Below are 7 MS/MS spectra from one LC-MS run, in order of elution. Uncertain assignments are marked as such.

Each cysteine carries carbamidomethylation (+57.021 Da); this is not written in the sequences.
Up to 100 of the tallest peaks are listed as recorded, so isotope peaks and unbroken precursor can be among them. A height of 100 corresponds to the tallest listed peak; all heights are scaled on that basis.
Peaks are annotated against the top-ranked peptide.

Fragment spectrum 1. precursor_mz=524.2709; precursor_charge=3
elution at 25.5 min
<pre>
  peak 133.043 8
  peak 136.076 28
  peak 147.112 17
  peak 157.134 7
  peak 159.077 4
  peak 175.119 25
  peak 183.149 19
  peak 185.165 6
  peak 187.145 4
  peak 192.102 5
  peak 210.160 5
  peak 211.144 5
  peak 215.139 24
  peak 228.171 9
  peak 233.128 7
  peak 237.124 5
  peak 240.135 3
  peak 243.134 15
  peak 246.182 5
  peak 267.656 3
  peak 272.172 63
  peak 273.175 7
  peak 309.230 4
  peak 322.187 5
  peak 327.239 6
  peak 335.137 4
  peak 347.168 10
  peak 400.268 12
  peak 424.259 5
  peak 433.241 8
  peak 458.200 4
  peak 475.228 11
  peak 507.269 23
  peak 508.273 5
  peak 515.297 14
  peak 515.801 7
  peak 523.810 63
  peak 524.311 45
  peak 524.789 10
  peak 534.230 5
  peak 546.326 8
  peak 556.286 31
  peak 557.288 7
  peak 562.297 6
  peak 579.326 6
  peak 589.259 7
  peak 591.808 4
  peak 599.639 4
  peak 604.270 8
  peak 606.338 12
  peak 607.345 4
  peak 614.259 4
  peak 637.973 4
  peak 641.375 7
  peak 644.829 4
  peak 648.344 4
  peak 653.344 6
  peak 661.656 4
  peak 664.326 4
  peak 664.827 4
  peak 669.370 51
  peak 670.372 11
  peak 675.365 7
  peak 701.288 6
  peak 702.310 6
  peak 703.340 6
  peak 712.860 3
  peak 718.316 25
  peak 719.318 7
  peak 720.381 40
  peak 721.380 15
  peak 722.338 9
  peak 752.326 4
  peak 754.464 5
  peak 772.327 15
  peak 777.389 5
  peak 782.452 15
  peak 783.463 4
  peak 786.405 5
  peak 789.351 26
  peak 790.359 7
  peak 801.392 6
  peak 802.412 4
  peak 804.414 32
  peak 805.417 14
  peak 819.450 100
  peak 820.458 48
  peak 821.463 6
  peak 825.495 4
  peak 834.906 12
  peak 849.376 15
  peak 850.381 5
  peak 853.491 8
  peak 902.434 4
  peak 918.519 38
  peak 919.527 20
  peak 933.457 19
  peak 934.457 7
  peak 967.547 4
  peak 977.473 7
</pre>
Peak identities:
175.12	y1
347.17	y3
475.23	y4
604.27	y5
718.32	y6
789.35	y7
902.43	y8
556.29	b5
669.37	b6
782.45	b7
853.49	b8
458.20	y4-NH3
701.29	y6-NH3
772.33	y7-NH3
641.38	a6
754.46	a7
825.50	a8
557.29	b5 isotope
670.37	b6 isotope
719.32	y6 isotope
783.46	b7 isotope
790.36	y7 isotope
What it could be:
1) NGRVEIIANEQGN(deam)R, 0.98
PTMs: deamidation on N13

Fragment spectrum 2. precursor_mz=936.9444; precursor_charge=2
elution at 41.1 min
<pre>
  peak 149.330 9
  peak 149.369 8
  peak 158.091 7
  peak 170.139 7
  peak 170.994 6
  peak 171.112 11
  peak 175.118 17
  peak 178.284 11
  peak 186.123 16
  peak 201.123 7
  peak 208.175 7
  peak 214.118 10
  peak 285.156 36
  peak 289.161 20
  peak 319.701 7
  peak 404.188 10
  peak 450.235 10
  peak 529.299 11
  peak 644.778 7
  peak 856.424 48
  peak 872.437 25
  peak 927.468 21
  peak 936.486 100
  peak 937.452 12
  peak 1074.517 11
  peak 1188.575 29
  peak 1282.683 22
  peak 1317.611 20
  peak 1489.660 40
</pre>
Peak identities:
175.12	y1
289.16	y2
404.19	y3
856.42	y7
927.47	y8
1074.52	y9
1188.58	y11
1317.61	y12
1489.66	y14
171.11	b2
285.16	b3
158.09	y1-NH3
186.12	internal VN-CO
214.12	internal VN
What it could be:
1) AVNVGDEGGFAPNIQDNR, 0.99
PTMs: none

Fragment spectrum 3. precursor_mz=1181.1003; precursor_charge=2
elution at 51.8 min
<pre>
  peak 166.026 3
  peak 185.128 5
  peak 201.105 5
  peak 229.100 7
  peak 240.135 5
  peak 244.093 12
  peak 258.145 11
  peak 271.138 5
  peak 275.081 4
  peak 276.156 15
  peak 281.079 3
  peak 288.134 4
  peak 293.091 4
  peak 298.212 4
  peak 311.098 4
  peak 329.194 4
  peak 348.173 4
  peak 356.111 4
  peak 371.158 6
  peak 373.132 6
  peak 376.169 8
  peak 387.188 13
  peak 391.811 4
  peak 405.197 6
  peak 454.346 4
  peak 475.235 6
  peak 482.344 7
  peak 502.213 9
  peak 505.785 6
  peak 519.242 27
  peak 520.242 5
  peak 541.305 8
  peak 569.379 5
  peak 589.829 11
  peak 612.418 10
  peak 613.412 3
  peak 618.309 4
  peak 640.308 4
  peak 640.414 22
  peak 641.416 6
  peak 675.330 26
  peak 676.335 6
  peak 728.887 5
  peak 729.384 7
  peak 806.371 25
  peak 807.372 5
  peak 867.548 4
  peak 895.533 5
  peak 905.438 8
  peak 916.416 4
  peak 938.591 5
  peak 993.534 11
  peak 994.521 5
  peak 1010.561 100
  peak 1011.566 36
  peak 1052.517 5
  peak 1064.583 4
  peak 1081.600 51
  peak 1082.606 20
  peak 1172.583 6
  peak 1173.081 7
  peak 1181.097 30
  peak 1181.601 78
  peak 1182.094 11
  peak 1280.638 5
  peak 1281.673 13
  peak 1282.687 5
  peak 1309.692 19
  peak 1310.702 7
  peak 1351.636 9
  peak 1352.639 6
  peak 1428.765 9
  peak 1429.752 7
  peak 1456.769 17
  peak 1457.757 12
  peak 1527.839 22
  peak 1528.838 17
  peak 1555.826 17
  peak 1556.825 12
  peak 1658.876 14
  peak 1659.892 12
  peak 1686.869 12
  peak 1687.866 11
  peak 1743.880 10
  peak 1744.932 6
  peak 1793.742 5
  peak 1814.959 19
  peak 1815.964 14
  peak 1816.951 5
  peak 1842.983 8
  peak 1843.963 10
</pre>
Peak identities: nothing assigned
What it could be: no peptide assigned

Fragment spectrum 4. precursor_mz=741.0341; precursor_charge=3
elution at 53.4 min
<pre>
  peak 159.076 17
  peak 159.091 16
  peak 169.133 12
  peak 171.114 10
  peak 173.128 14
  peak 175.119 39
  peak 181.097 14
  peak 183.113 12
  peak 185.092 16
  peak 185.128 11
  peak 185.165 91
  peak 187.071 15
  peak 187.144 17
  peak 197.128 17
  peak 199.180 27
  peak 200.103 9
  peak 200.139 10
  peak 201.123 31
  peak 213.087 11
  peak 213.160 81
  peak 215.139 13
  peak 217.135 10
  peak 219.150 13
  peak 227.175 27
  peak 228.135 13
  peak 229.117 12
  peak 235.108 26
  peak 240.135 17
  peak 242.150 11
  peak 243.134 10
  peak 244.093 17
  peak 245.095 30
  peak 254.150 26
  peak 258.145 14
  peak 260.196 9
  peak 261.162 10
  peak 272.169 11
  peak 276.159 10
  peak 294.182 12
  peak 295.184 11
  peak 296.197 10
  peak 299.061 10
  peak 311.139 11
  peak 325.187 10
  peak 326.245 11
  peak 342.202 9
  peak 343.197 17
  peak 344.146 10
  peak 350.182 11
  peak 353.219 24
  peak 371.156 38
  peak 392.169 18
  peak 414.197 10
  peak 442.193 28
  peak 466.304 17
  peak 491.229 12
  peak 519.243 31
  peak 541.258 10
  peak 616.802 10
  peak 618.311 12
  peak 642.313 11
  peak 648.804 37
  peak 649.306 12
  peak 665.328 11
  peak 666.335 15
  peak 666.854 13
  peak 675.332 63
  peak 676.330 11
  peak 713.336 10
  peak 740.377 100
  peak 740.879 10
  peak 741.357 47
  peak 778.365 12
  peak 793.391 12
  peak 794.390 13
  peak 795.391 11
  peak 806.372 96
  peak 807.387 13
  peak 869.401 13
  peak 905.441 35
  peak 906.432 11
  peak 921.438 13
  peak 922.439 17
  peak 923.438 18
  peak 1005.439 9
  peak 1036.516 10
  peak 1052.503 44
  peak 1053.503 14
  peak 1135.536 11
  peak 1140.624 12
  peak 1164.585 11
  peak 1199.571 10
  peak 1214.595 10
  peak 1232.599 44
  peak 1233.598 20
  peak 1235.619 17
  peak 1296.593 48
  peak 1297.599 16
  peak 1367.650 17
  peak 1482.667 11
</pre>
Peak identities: nothing assigned
What it could be: no peptide assigned

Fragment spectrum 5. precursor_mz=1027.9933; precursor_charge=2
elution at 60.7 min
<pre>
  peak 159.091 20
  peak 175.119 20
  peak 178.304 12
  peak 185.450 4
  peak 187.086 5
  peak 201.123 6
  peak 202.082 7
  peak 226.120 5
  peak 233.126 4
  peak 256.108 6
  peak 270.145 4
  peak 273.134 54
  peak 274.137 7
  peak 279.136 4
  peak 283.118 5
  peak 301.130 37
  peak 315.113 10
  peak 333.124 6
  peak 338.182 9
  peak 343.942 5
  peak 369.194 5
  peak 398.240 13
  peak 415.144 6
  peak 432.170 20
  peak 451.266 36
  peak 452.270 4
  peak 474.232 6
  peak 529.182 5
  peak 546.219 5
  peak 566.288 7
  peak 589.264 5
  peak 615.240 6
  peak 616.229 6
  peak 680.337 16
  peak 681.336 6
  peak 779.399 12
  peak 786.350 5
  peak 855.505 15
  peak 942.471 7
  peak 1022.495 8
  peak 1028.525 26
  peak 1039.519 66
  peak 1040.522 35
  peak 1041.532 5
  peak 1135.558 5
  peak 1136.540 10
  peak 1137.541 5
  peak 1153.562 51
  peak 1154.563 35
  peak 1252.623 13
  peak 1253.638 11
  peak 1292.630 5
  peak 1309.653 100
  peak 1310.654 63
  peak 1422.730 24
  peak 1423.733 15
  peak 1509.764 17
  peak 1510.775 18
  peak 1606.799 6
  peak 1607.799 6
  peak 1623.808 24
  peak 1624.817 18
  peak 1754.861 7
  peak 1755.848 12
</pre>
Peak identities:
175.12	y1
338.18	y2
451.27	y3
566.29	y4
680.34	y5
779.40	y6
942.47	y7
1039.52	y8
1153.56	y9
1252.62	y10
1309.65	y11
1422.73	y12
1509.76	y13
1623.81	y14
1754.86	y15
301.13	b2
432.17	b3
546.22	b4
1022.50	y8-NH3
1136.54	y9-NH3
1292.63	y11-NH3
1606.80	y14-NH3
283.12	b2-H2O
415.14	b3-NH3
529.18	b4-NH3
615.24	b5-H2O
273.13	a2
201.12	internal SI
202.08	internal NS
315.11	internal MNS-H2O
333.12	internal MNS
474.23	internal VNPY
589.26	internal PYVNN(deam)
159.09	imm(W)
274.14	a2 isotope
452.27	y3 isotope
681.34	y5 isotope
1040.52	y8 isotope
1041.53	y8 2nd isotope
1137.54	y9-NH3 isotope
1154.56	y9 isotope
1310.65	y11 isotope
1423.73	y12 isotope
1510.78	y13 isotope
1607.80	y14-NH3 isotope
1624.82	y14 isotope
What it could be:
1) NWMNSIGVNPYVNN(deam)LYR, 0.98
PTMs: deamidation on N14

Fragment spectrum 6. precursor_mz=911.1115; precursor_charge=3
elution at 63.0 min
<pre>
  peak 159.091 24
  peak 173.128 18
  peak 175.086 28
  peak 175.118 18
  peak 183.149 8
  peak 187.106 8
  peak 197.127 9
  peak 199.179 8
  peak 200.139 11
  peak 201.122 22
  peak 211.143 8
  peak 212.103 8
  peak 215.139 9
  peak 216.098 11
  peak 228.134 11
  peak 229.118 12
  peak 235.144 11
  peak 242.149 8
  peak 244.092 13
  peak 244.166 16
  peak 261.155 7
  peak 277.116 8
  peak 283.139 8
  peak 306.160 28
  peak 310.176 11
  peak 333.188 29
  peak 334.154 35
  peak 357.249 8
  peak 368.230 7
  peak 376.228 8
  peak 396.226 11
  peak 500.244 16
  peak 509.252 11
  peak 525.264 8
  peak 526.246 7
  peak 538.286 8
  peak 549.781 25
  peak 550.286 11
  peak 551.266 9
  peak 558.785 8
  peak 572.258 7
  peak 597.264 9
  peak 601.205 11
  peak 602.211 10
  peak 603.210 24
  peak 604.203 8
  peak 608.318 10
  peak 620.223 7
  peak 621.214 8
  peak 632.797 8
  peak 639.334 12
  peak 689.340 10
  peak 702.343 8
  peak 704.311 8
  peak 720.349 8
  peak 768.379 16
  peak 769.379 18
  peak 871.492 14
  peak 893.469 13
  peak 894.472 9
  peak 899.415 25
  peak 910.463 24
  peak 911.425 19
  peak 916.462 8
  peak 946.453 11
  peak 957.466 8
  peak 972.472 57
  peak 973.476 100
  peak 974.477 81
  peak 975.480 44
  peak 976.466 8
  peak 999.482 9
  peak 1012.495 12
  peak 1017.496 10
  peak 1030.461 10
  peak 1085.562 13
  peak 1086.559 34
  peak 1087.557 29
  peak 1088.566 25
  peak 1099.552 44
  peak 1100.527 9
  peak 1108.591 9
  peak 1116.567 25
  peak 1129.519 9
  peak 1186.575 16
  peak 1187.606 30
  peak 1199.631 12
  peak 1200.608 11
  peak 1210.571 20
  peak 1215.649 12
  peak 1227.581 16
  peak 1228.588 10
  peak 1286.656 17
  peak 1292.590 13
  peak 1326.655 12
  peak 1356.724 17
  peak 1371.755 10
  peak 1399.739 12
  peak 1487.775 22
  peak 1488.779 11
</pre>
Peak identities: nothing assigned
What it could be: unidentified

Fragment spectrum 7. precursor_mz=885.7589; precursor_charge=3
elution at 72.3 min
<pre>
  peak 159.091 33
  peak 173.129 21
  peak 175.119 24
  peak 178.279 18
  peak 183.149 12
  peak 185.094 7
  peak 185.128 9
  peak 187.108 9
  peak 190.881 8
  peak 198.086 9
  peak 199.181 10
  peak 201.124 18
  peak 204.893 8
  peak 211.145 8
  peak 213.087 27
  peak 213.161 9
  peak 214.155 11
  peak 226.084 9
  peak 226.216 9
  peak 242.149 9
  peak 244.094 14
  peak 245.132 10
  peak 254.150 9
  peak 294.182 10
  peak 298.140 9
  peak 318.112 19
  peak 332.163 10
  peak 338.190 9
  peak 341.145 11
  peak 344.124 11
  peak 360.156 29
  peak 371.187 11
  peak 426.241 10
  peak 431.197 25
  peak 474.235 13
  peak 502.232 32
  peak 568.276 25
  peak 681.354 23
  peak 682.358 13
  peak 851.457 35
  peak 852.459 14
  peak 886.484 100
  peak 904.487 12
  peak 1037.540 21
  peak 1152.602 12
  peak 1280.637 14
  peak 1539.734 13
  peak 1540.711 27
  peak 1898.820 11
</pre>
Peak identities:
568.28	y4
681.35	y5
851.46	y7
426.24	y7++
1037.54	y8
1280.64	y10
1539.73	y13
318.11	b3
431.20	b4
502.23	b5
474.24	a5
360.16	internal DMI
159.09	imm(W)
682.36	y5 isotope
852.46	y7 isotope
What it could be:
1) ADMIAIPDFAAGAMENWGLITYRE, 0.90
PTMs: none

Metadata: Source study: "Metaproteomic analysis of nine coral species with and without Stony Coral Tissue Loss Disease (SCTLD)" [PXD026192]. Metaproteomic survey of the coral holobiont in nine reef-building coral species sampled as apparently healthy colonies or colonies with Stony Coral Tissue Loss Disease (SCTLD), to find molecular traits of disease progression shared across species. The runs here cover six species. Coral skeleton with tissue was lysed in 5% SDS by brushing and tip sonication, then reduced (DTT), alkylated (CAA) and trypsin-digested on micro S-traps; label-free bottom-up LC-MS/MS on an Orbitrap Fusion Lumos. Proteolysis: trypsin. Which instrument? Orbitrap Fusion Lumos.